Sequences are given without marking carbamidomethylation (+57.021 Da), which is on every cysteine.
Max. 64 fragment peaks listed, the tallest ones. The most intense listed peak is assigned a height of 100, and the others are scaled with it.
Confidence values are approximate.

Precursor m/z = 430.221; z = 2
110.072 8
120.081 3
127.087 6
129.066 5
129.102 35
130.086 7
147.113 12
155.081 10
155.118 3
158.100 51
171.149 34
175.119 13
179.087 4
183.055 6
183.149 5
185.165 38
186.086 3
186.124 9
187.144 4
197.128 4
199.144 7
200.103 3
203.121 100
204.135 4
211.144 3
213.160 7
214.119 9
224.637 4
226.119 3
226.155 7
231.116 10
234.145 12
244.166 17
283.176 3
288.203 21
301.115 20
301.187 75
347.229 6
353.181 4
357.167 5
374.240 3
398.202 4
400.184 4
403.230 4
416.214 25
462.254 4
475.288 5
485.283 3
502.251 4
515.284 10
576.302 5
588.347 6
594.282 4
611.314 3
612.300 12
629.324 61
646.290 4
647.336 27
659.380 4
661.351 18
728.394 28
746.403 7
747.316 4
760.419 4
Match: MVNVDGPK
Conf.: very strong
Elemental formula: C36H62N10O12S; Matched intensity: 53%; Observed mass: 858.427 Da; Order taken from the database: none
Assigned peaks: 127.087 [GP-CO internal]; 129.102 [y1-H2O]; 130.086 [y1-NH3]; 147.113 [y1]; 155.081 [GP internal]; 186.124 [VN-CO internal]; 203.121 [a2]; 214.119 [VN internal]; 226.155 [y2-H2O]; 231.116 [b2]; 244.166 [y2]; 283.176 [y3-H2O]; 301.187 [y3]; 398.202 [y4-H2O]; 416.214 [y4]; 515.284 [y5]; 611.314 [y6-H2O]; 612.300 [y6-NH3]; 629.324 [y6]; 728.394 [y7]

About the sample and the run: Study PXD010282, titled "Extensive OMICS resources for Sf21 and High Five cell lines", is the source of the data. Species in the dataset: Spodoptera frugiperda and Trichoplusia ni. Recorded for this sample: strain: Sf21; material: cells; extract: tryptic peptides, high pH reversed-phase prefractionated; method: MaxQuant Andromeda peak list, HCD FTMS. Proteolytic enzyme: trypsin. Fragments with a clear isotope pattern were recalculated as singly charged ions.